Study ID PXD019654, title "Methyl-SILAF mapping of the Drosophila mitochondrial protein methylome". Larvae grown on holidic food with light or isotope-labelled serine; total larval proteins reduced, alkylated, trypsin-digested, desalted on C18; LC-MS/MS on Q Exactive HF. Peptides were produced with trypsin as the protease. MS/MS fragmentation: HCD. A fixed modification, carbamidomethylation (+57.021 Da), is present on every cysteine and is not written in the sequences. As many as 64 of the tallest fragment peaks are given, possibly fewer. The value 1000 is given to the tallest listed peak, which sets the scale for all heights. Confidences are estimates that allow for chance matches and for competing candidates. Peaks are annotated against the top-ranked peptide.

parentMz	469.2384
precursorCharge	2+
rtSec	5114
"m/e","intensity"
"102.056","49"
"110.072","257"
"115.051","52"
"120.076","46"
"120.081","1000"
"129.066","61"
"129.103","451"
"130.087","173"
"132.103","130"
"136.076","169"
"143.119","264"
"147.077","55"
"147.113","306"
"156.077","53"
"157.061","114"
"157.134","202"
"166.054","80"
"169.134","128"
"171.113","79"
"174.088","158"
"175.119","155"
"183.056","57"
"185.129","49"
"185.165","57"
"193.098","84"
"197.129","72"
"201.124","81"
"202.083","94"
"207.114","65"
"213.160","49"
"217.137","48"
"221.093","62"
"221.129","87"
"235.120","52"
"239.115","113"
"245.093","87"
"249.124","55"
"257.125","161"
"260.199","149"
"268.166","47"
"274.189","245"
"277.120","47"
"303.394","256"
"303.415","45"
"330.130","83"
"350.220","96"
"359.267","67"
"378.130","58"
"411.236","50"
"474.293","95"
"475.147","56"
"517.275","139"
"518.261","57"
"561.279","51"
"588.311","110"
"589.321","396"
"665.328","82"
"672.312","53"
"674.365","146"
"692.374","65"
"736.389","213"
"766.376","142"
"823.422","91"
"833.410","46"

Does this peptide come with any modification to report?
Modifications to report: none.

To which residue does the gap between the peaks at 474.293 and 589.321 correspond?
A gap of 115.028 fits aspartate (D), residue mass 115.027.

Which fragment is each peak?
y(1) +K at 147.11, y(2) +L at 260.20, y(3) +V at 359.27, y(4) +D at 474.29, y(5) +D at 589.32, y(6) +F at 736.39, y(7) +S at 823.42, b(2) +NS at 202.08, y(1)-H2O at 129.10, y(1)-NH3 at 130.09, a(2) at 174.09, DDV internal at 330.13, FDD internal at 378.13, Imm-F at 120.08

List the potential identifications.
{"NSFDDVLK": "secure, 99%"}

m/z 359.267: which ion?
m/z 359.267: y(3), the last 3 residues (VLK), charge 1+.

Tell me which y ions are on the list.
y1, y2, y3, y4, y5, y6 and y7.